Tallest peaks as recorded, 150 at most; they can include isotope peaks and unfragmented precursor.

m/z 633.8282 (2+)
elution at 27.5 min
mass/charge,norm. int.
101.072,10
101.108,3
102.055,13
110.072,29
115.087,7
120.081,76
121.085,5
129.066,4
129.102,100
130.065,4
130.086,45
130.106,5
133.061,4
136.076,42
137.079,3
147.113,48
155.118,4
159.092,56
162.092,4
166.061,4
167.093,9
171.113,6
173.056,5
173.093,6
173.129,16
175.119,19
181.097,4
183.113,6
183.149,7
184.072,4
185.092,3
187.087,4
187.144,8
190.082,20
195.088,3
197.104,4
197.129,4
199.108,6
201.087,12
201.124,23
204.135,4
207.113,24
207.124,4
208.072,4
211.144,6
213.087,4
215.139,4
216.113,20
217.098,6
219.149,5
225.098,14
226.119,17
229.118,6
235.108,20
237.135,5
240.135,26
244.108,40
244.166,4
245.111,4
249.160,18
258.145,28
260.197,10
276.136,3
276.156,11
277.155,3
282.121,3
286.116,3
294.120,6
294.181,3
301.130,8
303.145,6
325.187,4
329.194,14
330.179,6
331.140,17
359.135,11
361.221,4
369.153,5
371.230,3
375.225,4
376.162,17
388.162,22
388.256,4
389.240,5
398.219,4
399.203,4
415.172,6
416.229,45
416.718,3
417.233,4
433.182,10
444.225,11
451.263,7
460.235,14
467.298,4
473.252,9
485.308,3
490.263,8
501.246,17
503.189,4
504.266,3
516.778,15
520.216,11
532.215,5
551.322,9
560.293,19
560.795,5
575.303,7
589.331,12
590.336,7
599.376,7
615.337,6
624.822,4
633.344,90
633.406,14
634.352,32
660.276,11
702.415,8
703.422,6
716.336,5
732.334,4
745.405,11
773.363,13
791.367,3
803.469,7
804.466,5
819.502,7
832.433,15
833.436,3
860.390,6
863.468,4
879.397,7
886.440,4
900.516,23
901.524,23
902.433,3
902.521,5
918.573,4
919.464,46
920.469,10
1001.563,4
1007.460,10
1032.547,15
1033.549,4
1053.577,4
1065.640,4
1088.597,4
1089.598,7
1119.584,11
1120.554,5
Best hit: FSISSH[+57.0215]YQLK
Estimated confidence: 90%
Lower-ranked matches: none close
PTMs: carbamidomethylation on H6
Formula: C58H87N15O17
Theoretical neutral mass: 1265.6404 Da
Error: +1.1 ppm
Bonds covered: 9 of 9
Neutral mass: 1265.642 Da
Order not shown by the fragments: none
Peak identities: 147.113 y1, 260.197 y2, 388.256 y3, 551.322 y4, 745.405 y5, 832.433 y6, 416.718 y6 2+, 919.464 y7, 460.235 y7 2+, 1032.547 y8, 516.778 y8 2+, 1119.584 y9, 560.293 y9 2+, 235.108 b2, 716.336 b6, 879.397 b7, 1007.460 b8, 1120.554 b9, 129.102 y1-H2O, 130.086 y1-NH3, 371.230 y3-NH3, 902.433 y7-NH3, 217.098 b2-H2O, 330.179 b3-H2O, 207.113 a2, 624.822 parent-H2O 2+, 369.153 SSH[+57.0215] internal, 532.215 SSH[+57.0215]Y internal, 101.072 imm Q, 101.108 imm K, 110.072 imm H, 120.081 imm F, 136.076 imm Y, 121.085 imm F isotope, 130.106 y1-H2O isotope, 137.079 imm Y isotope, 560.795 y9 2+ isotope, 833.436 y6 isotope, 920.469 y7 isotope, 1033.549 y8 isotope

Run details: The protease used was trypsin. Mass spectrometer: Q Exactive HF-X.